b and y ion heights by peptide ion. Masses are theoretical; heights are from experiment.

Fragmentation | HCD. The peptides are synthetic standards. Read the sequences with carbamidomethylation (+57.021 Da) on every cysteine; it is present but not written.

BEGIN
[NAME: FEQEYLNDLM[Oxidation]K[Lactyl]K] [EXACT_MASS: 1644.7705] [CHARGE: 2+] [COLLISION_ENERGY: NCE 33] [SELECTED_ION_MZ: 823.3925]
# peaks
147.113 : 57 y(1), 277.118 : 66 b(2), 347.229 : 100 y(2), 405.177 : 52 b(3), 494.264 : 49 y(3), 534.219 : 19 b(4), 607.348 : 42 y(4), 621.308 : 7 y(9)^2, 697.283 : 8 b(5), 722.375 : 33 y(5),
836.418 : 67 y(6), 949.502 : 65 y(7), 1112.566 : 39 y(8), 1241.608 : 21 y(9), 1369.667 : 11 y(10)
END

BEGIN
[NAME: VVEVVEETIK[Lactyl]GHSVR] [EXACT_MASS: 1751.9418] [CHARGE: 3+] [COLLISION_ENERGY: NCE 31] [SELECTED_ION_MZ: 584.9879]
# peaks
175.119 : 64 y(1), 199.144 : 71 b(2), 249.643 : 2 y(4)^2, 274.187 : 12 y(2), 328.187 : 100 b(3), 361.219 : 27 y(3), 378.212 : 6 y(6)^2, 427.255 : 11 b(4), 434.754 : 9 y(7)^2, 485.277 : 15 y(8)^2,
498.278 : 29 y(4), 549.799 : 13 y(9)^2, 555.300 : 69 y(5), 614.320 : 44 y(10)^2, 663.854 : 31 y(11)^2, 713.388 : 19 y(12)^2, 755.416 : 51 y(6), 777.910 : 66 y(13)^2, 784.409 : 1 b(7), 868.500 : 24 y(7),
885.456 : 1 b(8), 969.548 : 22 y(8), 1098.590 : 22 y(9), 1227.633 : 28 y(10), 1326.701 : 1 y(11)
END

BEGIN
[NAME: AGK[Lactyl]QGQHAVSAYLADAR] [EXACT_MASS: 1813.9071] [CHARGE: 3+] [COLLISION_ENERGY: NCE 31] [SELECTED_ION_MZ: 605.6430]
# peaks
129.066 : 10 b(2), 175.119 : 100 y(1), 181.095 : 16 y(3)^2, 229.124 : 32 b(4)^2, 246.156 : 63 y(2), 329.182 : 55 b(3), 361.183 : 16 y(3), 390.193 : 30 b(7)^2, 425.712 : 24 b(8)^2, 432.220 : 31 y(4),
475.246 : 2 b(9)^2, 514.262 : 2 b(5), 518.762 : 7 b(10)^2, 545.304 : 22 y(5), 554.281 : 18 b(11)^2, 692.354 : 13 b(13)^2, 708.367 : 67 y(6), 743.873 : 20 y(14)^2, 779.379 : 37 b(7), 843.932 : 15 y(15)^2,
850.417 : 10 b(8), 866.437 : 38 y(8), 872.442 : 2 y(16)^2, 949.485 : 4 b(9), 965.505 : 14 y(9), 1036.542 : 1 y(10), 1301.660 : 2 y(12)
END

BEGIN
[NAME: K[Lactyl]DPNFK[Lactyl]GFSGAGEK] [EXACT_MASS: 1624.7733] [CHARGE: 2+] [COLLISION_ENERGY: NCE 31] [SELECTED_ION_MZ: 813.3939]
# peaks
147.113 : 35 y(1), 276.155 : 18 y(2), 316.150 : 91 b(2), 333.177 : 21 y(3), 404.214 : 11 y(4), 413.203 : 9 b(3), 461.235 : 20 y(5), 466.230 : 13 b(7)^2, 527.246 : 9 b(4), 548.267 : 26 y(6),
550.275 : 8 y(10)^2, 647.309 : 11 b(11)^2, 655.822 : 100 y(12)^2, 674.314 : 5 b(5), 675.820 : 1 b(12)^2, 695.336 : 8 y(7), 713.336 : 8 y(13)^2, 752.357 : 81 y(8), 874.430 : 7 b(6), 952.473 : 44 y(9),
1099.542 : 39 y(10), 1165.552 : 1 b(9), 1213.585 : 7 y(11), 1293.611 : 4 b(11), 1310.638 : 51 y(12), 1425.664 : 9 y(13), 1479.675 : 2 b(13)
END

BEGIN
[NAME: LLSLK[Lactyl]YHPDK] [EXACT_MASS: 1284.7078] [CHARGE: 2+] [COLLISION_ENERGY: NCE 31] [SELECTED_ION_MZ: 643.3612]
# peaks
147.113 : 69 y(1), 227.175 : 56 b(2), 262.140 : 26 y(2), 314.207 : 24 b(3), 330.161 : 23 y(5)^2, 359.193 : 53 y(3), 427.292 : 7 b(4), 430.219 : 15 y(6)^2, 464.269 : 8 b(7)^2, 496.251 : 21 y(4),
530.277 : 34 y(8)^2, 586.819 : 21 y(9)^2, 659.315 : 34 y(5), 859.431 : 51 y(6), 927.530 : 7 b(7), 972.515 : 15 y(7), 1059.547 : 100 y(8), 1172.631 : 7 y(9)
END

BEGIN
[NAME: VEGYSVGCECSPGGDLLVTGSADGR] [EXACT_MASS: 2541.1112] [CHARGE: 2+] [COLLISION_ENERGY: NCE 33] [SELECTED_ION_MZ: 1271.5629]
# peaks
175.119 : 23 y(1), 229.118 : 19 b(2), 232.140 : 58 y(2), 286.140 : 26 b(3), 663.306 : 100 y(7), 762.374 : 41 y(8), 875.458 : 15 y(9), 988.542 : 14 y(10), 1314.665 : 54 y(14), 1561.728 : 18 y(16)
END